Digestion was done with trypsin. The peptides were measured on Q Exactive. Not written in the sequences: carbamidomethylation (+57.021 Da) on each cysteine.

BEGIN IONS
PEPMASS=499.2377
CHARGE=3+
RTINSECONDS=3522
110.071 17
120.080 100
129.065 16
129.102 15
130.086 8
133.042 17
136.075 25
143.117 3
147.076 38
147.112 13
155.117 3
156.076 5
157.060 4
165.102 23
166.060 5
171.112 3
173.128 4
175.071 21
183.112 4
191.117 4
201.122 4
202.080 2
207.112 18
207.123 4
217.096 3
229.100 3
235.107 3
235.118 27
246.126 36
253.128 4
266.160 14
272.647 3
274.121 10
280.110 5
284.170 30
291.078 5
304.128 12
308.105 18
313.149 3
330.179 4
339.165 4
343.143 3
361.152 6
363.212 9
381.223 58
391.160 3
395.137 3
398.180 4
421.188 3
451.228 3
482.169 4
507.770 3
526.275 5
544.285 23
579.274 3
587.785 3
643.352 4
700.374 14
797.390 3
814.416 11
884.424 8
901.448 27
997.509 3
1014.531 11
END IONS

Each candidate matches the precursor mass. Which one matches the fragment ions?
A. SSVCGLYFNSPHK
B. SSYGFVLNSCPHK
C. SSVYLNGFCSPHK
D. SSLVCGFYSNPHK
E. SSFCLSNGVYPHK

Candidate E. The matched b and y ions number 5 for A, 5 for B, 5 for C, 5 for D and 16 for E.

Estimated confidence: 0.99
Fragment matches: 147.112 (y1), 284.170 (y2), 381.223 (y3), 191.117 (y3²⁺), 544.285 (y4), 272.647 (y4²⁺), 643.352 (y5), 700.374 (y6), 814.416 (y7), 901.448 (y8), 451.228 (y8²⁺), 1014.531 (y9), 507.770 (y9²⁺), 587.785 (y10²⁺), 175.071 (b2), 482.169 (b4), 129.102 (y1-H2O), 130.086 (y1-NH3), 266.160 (y2-H2O), 363.212 (y3-H2O), 526.275 (y4-H2O), 797.390 (y7-NH3), 884.424 (y8-NH3), 997.509 (y9-NH3), 579.274 (y10-NH3²⁺), 157.060 (b2-H2O), 304.128 (b3-H2O), 147.076 (a2), 173.128 (LS-CO internal), 183.112 (LS-H2O internal), 201.122 (LS internal), 202.080 (SN internal), 207.112 (SF-CO internal), 207.123 (PH-CO internal), 217.096 (SF-H2O internal), 235.107 (SF internal), 235.118 (PH internal), 246.126 (CL-CO internal), 274.121 (CL internal), 280.110 (FC-CO internal), 308.105 (FC internal), 343.143 (CLS-H2O internal), 361.152 (CLS internal), 395.137 (SFC internal), 398.180 (YPH internal), 421.188 (FCL internal), 110.071 (immonium H), 120.080 (immonium F), 133.042 (immonium C(cam)), 136.075 (immonium Y)